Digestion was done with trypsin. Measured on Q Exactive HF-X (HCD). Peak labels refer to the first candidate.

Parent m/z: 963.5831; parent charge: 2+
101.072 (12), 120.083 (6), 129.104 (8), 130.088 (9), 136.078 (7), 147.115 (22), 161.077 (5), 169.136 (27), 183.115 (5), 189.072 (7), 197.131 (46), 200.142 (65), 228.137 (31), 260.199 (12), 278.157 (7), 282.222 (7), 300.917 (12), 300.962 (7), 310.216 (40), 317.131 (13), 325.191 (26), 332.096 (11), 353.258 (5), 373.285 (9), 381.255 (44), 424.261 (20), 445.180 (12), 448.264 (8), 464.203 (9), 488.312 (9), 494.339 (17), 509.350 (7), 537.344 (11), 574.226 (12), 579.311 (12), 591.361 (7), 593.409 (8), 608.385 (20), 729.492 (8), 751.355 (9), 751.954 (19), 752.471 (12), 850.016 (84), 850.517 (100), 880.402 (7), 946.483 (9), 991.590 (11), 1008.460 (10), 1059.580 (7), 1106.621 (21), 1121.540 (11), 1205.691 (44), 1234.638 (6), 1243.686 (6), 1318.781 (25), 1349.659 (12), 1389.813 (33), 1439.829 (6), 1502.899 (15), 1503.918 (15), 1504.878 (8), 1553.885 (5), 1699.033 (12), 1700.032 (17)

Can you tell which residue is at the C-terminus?
Lysine, symbol K.

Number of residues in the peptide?
Residues: 17.

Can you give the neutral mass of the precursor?
Result 1925.152 Da; calc: (m/z − 1.00728) × 2.

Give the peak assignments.
147.115  y1
260.199  y2
373.285  y3
488.312  y4
729.492  y6
991.590  y8
1106.621  y9
1205.691  y10
1318.781  y11
1389.813  y12
1502.899  y13
751.954  y13++
1699.033  y15
850.016  y15++
228.137  b2
325.191  b3
424.261  b4
537.344  b5
608.385  b6
1553.885  b14
129.104  y1-H2O
130.088  y1-NH3
591.361  b6-NH3
200.142  a2
509.350  a5
169.136  int(PV-CO)
197.131  int(PV)
310.216  int(LPV)
381.255  int(PVIA)
494.339  int(PVIAI)
593.409  int(PVIAIV)
120.083  imm(F)
850.517  y15++ M+1
1700.032  y15 M+1

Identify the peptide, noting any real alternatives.
NLPVIAIVDFDKLDLIK
How sure: 0.99
Could also be: n/a

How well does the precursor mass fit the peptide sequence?
Calc. m/z 963.5692, error +14.5 ppm.

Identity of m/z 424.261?
The annotation at m/z 424.261 is b4, which stands for the first 4 residues (NLPV), charge 1+.